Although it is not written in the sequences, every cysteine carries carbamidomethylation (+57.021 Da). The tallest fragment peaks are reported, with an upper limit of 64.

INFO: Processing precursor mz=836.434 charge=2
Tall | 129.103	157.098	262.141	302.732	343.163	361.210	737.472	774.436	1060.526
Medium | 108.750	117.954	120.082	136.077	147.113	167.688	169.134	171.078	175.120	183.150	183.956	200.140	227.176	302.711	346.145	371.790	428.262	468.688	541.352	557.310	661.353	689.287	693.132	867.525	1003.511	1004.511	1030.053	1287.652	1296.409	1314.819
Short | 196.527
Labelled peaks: 147.11 y_1, 262.14 y_2, 361.21 y_3, 661.35 y_6, 774.44 y_7, 1003.51 y_9, 1060.53 y_10, 1287.65 y_12, 157.10 b_1, 129.10 a_1, 343.16 LDN internal, 1004.51 y_9 isotope
Peptide matches:
#1 [Carbamyl]-LLDNLGNDLSNVVDK: 0.99
Molecular formula: C70H118N20O27
Explained intensity: 49%
Protein: BPI fold-containing family A member 2 (BPIFA2, Q96DR5)
Protein's organism: Homo sapiens
Measured neutral mass: 1670.853 Da

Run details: The sample derives from Homo sapiens. Recorded for this sample: material: saliva; clinical group: healthy. The method of fragmentation was HCD.